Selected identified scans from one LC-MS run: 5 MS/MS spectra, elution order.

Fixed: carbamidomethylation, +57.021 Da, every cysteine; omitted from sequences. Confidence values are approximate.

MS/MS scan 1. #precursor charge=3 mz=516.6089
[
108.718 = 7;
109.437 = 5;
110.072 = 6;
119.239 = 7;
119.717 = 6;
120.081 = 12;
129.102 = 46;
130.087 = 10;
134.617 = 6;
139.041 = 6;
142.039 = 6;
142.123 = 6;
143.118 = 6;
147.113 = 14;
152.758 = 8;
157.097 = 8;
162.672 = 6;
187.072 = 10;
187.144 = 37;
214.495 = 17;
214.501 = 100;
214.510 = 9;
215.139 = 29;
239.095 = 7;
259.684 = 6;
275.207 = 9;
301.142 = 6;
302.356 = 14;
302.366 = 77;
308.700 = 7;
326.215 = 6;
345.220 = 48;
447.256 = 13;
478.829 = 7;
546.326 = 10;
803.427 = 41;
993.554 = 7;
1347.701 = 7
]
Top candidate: ITLNM(ox)GVGEAVGDKK
ID confidence: 90%
Molecular formula: C65H114N18O23S
Matched intensity: 33%
Order taken from the database: I1-T2, L3-V7, G8-A10, G12-D13
Fragment annotation: 129.10 -> y(1)-H2O | 130.09 -> y(1)-NH3 | 147.11 -> y(1) | 187.14 -> a(2) | 215.14 -> b(2) | 275.21 -> y(2) | 447.26 -> y(4) | 546.33 -> y(5) | 803.43 -> y(8)

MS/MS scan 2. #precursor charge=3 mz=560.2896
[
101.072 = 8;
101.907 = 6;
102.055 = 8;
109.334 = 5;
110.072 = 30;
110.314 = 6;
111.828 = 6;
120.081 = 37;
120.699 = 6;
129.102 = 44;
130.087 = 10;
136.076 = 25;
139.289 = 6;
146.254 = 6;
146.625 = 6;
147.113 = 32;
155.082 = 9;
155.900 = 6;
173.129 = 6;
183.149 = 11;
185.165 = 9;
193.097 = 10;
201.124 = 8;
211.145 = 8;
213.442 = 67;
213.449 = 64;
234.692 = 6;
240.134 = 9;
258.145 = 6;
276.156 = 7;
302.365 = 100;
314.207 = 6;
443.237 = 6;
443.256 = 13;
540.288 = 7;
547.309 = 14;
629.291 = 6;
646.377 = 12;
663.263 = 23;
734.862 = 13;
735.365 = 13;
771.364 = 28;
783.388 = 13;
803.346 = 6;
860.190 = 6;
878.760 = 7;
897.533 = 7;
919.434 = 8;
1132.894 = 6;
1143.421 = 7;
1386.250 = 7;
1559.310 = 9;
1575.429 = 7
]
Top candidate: LPGYTEDEKVSIAEK
ID confidence: 90%
Molecular formula: C74H119N17O27
Matched intensity: 30%
Order taken from the database: G3-K9, S11-A13
Fragment annotation: 102.06 -> imm E | 129.10 -> y(1)-H2O | 130.09 -> y(1)-NH3 | 136.08 -> imm Y | 147.11 -> y(1) | 183.15 -> a(2) | 211.15 -> b(2) | 258.15 -> y(2)-H2O | 276.16 -> y(2) | 547.31 -> y(5) | 646.38 -> y(6) | 663.26 -> internal PGYTED | 734.86 -> y(13)^2 | 735.37 -> y(13)^2 isotope | 783.39 -> y(14)^2

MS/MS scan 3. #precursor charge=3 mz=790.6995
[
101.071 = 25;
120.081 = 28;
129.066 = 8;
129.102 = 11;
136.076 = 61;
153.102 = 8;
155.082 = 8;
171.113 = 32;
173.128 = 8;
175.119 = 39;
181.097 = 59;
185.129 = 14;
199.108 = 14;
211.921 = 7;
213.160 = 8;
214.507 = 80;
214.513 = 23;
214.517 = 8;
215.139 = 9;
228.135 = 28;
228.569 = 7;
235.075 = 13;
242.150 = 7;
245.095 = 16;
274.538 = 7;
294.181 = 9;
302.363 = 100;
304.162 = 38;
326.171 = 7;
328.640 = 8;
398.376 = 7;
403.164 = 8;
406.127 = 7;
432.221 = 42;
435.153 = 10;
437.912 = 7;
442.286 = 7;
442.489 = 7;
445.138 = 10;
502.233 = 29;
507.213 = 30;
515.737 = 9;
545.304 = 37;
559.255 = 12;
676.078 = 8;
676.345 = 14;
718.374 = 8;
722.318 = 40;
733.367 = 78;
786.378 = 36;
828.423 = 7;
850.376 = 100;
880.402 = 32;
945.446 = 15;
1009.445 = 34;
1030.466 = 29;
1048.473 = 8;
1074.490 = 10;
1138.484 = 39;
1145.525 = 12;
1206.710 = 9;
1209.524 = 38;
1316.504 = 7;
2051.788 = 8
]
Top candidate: M(ox)PSAVGYQPTLAEEM(ox)GMLQER
ID confidence: 99%
Molecular formula: C99H160N26O35S3
Matched intensity: 67%
Order taken from the database: M1-P2, S3-A4, P9-T10
Fragment annotation: 101.07 -> imm Q | 136.08 -> imm Y | 171.11 -> internal AV | 175.12 -> y(1) | 181.10 -> b(2)-CH4SO | 185.13 -> internal LA | 199.11 -> internal PT | 215.14 -> internal TL | 228.14 -> internal AVG | 242.15 -> internal LQ | 245.10 -> b(2) | 304.16 -> y(2) | 403.16 -> b(4) | 406.13 -> internal EEM(ox) | 432.22 -> y(3) | 502.23 -> b(5) | 545.30 -> y(4) | 559.26 -> b(6) | 676.35 -> y(5) | 722.32 -> b(7) | 733.37 -> y(6) | 786.38 -> b(8)-CH4SO | 850.38 -> b(8) | 880.40 -> y(7) | 945.45 -> y(8)-CH4SO | 1009.45 -> y(8) | 1030.47 -> b(10)-H2O | 1048.47 -> b(10) | 1074.49 -> y(9)-CH4SO | 1138.48 -> y(9) | 1145.53 -> y(10)-CH4SO | 1209.52 -> y(10)

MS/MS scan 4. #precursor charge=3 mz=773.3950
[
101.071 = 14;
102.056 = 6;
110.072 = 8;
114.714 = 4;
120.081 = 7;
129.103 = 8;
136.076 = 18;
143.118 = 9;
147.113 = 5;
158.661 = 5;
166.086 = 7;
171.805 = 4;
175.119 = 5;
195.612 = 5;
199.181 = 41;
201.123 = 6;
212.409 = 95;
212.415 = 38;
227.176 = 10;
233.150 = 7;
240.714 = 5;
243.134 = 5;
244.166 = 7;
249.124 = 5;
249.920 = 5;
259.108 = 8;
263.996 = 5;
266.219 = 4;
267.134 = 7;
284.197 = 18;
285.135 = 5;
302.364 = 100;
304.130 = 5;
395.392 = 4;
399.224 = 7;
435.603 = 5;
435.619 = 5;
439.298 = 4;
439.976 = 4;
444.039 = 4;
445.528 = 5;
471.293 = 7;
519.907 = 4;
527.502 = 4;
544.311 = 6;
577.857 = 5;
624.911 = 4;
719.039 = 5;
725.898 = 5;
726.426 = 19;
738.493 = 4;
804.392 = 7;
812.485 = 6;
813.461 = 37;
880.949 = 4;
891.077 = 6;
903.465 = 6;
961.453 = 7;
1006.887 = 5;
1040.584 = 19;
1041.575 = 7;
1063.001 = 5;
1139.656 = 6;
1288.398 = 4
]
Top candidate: IIGIDLGTTNSCVAVMEGDKPK
ID confidence: 90%
Molecular formula: C98H168N26O34S2
Matched intensity: 17%
Order taken from the database: D5-A14, M16-E17, G18-K20
Fragment annotation: 102.06 -> imm E | 129.10 -> y(1)-H2O | 147.11 -> y(1) | 199.18 -> a(2) | 227.18 -> b(2) | 244.17 -> y(2) | 284.20 -> b(3) | 544.31 -> y(5) | 804.39 -> y(7) | 903.47 -> y(8) | 961.45 -> y(18)^2

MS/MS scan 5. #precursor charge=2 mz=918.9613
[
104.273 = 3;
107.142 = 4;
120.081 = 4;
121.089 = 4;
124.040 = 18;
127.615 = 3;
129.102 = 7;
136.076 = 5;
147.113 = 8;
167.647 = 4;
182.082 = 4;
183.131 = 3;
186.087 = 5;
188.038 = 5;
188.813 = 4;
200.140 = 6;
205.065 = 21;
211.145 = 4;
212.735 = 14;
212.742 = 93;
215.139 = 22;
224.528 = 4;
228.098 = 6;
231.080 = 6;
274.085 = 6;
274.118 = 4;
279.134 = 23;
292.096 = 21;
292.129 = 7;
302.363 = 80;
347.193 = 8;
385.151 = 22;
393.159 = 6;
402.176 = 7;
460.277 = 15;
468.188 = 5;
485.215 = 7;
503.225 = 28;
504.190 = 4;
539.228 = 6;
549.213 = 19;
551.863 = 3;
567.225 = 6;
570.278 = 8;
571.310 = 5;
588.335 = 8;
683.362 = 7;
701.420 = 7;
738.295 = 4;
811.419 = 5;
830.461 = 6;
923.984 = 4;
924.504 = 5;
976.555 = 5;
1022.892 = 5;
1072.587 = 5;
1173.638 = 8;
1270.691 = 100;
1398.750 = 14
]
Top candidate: GM(ox)SFGAPTELEIQLAEK
ID confidence: 99%
Molecular formula: C80H129N19O28S
Matched intensity: 46%
Order taken from the database: G1-M2, G5-A6, E9-L10, A15-E16
Fragment annotation: 120.08 -> imm F | 129.10 -> y(1)-H2O | 147.11 -> y(1) | 205.07 -> b(2) | 228.10 -> b(3)-CH4SO | 274.09 -> b(3)-H2O | 274.12 -> internal SFG-H2O | 292.10 -> b(3) | 292.13 -> internal SFG | 347.19 -> y(3) | 460.28 -> y(4) | 503.23 -> b(6)-CH4SO | 539.23 -> a(6) | 549.21 -> b(6)-H2O | 567.23 -> b(6) | 570.28 -> internal PTELE | 571.31 -> y(5)-NH3 | 588.34 -> y(5) | 683.36 -> internal PTELEI | 701.42 -> y(6) | 830.46 -> y(7) | 1072.59 -> y(9) | 1173.64 -> y(10) | 1270.69 -> y(11) | 1398.75 -> y(13)

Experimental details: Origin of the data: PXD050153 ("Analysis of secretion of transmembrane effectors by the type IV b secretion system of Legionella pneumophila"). Organism of origin: Legionella pneumophila. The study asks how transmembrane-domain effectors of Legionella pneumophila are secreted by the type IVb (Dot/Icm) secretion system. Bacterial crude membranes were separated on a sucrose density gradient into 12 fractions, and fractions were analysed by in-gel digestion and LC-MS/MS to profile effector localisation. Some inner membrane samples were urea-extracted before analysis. The enzyme used for digestion was trypsin. How were the spectra acquired? On Q Exactive, using HCD.